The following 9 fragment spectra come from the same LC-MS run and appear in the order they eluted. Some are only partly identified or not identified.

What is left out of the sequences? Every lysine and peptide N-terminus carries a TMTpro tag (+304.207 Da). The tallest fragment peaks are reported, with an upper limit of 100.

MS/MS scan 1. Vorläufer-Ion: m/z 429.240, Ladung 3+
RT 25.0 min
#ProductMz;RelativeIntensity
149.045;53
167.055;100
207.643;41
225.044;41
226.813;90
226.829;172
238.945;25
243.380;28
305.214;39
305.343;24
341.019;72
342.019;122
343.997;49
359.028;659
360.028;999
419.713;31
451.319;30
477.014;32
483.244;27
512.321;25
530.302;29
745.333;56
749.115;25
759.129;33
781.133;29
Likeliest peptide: unidentified

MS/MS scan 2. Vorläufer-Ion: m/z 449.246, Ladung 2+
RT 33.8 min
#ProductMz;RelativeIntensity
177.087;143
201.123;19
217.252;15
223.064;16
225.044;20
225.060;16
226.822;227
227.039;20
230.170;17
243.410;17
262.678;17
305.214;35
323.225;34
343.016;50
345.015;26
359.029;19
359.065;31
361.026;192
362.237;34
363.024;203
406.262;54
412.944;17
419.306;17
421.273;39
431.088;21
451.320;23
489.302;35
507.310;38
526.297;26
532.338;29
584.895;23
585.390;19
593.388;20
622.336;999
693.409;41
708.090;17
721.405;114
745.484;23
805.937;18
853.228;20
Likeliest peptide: unassigned

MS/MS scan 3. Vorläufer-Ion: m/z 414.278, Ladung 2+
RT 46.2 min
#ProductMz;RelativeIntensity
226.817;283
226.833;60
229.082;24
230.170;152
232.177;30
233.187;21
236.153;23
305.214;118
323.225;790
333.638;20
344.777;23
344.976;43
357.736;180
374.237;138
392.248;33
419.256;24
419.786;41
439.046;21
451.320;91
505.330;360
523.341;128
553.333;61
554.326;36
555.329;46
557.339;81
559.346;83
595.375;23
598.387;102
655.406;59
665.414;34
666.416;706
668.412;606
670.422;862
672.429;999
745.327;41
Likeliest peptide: no reliable match

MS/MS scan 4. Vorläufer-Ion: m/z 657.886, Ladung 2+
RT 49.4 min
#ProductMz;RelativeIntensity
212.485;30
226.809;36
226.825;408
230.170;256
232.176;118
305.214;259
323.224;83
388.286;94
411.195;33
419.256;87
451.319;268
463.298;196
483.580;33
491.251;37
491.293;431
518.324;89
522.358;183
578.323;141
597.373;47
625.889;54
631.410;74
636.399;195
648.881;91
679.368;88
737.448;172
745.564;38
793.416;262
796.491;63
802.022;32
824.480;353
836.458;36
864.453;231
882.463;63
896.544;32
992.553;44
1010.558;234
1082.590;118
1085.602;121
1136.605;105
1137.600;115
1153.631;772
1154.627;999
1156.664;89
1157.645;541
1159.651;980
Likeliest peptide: AMATNAK
Est. probability: 0.50
What each peak is:
451.319  y1
522.358  y2
636.399  y3
737.448  y4
578.323  b3
679.368  b4
793.416  b5
864.453  b6
836.458  a6
648.881  parent-H2O++
305.214  whole tag

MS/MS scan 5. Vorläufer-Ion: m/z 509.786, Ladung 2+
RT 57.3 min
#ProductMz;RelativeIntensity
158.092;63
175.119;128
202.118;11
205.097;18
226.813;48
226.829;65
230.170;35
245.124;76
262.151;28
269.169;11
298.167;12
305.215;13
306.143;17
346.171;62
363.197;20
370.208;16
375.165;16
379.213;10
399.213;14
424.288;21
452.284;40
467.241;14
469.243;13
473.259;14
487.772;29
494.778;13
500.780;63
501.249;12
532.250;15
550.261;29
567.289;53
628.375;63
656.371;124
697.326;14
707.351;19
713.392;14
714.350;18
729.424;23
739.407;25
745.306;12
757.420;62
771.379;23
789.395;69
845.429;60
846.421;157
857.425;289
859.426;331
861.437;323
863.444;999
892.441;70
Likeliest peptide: no confident match

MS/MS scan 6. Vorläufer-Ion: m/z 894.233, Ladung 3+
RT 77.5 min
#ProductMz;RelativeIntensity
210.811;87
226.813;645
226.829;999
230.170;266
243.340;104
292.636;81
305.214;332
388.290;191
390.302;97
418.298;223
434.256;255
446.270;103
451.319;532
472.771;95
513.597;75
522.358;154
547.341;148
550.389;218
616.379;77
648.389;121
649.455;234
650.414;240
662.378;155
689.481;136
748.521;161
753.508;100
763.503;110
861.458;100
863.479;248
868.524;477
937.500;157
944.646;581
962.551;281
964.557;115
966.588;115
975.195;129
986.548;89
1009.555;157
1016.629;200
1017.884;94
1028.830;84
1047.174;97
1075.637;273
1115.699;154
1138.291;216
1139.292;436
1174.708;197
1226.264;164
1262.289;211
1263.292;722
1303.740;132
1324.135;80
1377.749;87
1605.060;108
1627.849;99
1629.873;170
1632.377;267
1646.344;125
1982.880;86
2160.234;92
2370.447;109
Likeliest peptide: not identified

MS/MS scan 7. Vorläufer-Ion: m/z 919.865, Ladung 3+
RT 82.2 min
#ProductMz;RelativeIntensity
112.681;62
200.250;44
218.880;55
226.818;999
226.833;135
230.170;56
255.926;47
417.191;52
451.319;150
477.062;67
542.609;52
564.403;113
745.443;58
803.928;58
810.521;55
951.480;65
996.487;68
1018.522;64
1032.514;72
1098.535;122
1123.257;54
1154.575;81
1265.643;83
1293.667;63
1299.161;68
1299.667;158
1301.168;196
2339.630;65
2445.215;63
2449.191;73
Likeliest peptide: none found

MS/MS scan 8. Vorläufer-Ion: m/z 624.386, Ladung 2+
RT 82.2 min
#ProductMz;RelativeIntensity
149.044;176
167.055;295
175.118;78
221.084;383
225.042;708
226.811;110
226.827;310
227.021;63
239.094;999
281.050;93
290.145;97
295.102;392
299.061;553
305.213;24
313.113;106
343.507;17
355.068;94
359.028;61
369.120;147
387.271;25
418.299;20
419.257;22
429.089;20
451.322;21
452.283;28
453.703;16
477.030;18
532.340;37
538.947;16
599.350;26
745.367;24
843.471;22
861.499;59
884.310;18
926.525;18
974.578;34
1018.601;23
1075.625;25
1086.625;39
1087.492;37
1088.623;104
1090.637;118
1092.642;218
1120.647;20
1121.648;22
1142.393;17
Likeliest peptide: LGGEVTLVR
Est. probability: 0.55
What each peak is:
175.118  y1
387.271  y3
418.299  b1
532.340  b3
861.499  b6
974.578  b7
305.213  whole tag

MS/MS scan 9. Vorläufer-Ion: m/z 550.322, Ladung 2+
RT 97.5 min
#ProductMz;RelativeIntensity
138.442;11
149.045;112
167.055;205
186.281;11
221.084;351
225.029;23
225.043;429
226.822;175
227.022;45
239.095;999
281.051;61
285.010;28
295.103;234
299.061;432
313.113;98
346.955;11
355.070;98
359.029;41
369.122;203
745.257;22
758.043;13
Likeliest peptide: not identified

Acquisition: This one is from Bdellovibrio bacteriovorus HD100. The digesting enzyme was trypsin. Data acquired on Orbitrap Fusion Lumos.